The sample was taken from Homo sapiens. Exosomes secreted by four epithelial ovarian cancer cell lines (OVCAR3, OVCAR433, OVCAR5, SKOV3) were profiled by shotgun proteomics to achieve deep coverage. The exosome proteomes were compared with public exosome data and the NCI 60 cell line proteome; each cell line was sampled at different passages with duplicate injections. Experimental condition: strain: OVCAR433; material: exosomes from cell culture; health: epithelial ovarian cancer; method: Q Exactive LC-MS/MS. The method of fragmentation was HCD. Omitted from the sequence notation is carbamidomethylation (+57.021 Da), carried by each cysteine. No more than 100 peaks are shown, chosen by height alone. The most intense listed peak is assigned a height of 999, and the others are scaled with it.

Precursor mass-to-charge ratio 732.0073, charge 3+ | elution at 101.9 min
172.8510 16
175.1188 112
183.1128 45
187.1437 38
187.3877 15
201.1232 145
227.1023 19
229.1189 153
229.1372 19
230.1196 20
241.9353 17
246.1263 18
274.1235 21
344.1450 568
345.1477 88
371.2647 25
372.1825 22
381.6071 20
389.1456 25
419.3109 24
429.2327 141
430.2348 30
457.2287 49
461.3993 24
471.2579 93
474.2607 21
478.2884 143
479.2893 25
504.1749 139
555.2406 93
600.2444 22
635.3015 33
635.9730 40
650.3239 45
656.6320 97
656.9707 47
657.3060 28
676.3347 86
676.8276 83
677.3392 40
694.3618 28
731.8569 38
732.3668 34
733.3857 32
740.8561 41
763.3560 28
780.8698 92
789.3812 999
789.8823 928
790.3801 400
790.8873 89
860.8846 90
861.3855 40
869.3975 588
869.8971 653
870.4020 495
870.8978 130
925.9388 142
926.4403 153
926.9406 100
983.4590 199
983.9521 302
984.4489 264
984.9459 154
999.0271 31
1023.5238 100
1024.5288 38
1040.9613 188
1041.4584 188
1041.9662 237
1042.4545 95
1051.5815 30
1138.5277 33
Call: IDDICPENVDISETDFRR
Confidence: 0.99
Other possibilities: nothing close
Modifications: only the fixed ones; Calculated monoisotopic mass: 2193.0008 Da; Error: -0.3 ppm; Intensity explained: 88%; Cleavages seen: 11 of 17; From protein: Thrombospondin-1 (THBS1, P07996); Protein's organism: Homo sapiens; Measured neutral mass: 2193.000 Da
Annotated peaks: y(1) = 175.1188, a(2) = 201.1232, int. PE = 227.1023, b(2) = 229.1189, b(2) M+1 = 230.1196, int. IC-CO = 246.1263, int. IC = 274.1235, b(3) = 344.1450, b(3) M+1 = 345.1477, int. DIC = 389.1456, a(4) = 429.2327, a(4) M+1 = 430.2348, b(4) = 457.2287, y(3) = 478.2884, y(3) M+1 = 479.2893, int. DDIC = 504.1749, int. PENVD = 555.2406, y(11)++ = 676.3347, y(5) = 694.3618, y(12)++ = 740.8561, y(13)-NH3++ = 780.8698, y(13)++ = 789.3812, y(13)++ M+1 = 789.8823, y(13)++ M+2 = 790.3801, y(13)++ M+3 = 790.8873, y(14)-NH3++ = 860.8846, y(14)-NH3++ M+1 = 861.3855, y(14)++ = 869.3975, y(14)++ M+1 = 869.8971, y(14)++ M+2 = 870.4020, y(14)++ M+3 = 870.8978, y(15)++ = 925.9388, y(15)++ M+1 = 926.4403, y(15)++ M+2 = 926.9406, y(16)++ = 983.4590, y(16)++ M+1 = 983.9521, y(16)++ M+2 = 984.4489, y(16)++ M+3 = 984.9459, y(8) = 1023.5238, y(8) M+1 = 1024.5288, y(17)++ = 1040.9613, y(17)++ M+1 = 1041.4584, y(17)++ M+2 = 1041.9662